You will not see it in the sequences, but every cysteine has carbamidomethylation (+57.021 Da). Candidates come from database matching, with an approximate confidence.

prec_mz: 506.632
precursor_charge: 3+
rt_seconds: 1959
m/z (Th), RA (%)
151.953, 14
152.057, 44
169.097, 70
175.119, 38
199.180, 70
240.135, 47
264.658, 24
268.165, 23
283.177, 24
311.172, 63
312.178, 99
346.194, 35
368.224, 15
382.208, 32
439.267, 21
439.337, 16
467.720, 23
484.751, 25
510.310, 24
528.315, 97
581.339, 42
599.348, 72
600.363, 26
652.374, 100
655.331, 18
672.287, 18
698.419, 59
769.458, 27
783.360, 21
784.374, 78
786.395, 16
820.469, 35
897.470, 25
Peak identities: y6 = 528.315; y6^2 = 264.658; y7 +A = 599.348; y8 +V = 698.419; y9 +A = 769.458; b5 = 439.267; b6 +A = 510.310; b7 +A = 581.339; b8 +A = 652.374; b10 +PA = 820.469; internal PAA = 240.135; internal PAV = 268.165; internal PAAA = 311.172; internal PAAAA = 382.208
Candidate: AAAKPAAAPAVAPAAAAK
Confidence in the match: 90%
PTMs: none
Formula: C68H116N20O19
Theoretical neutral mass: 1516.8726 Da
Source protein: Histone H1-like protein HC2 (Rmet_3071, Q1LIT3)
Organism: Cupriavidus metallidurans
Neutral mass: 1516.874 Da
Stretches of unproven order: A1-P5, P13-K18

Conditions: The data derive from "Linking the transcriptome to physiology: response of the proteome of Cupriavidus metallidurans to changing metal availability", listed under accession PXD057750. The sample analysed here came from Cupriavidus metallidurans CH34. Recorded for this sample: medium: Tris-buffered mineral salt medium with sodium gluconate. Proteolysis: trypsin. Run on Orbitrap Exploris 480, fragmented with HCD.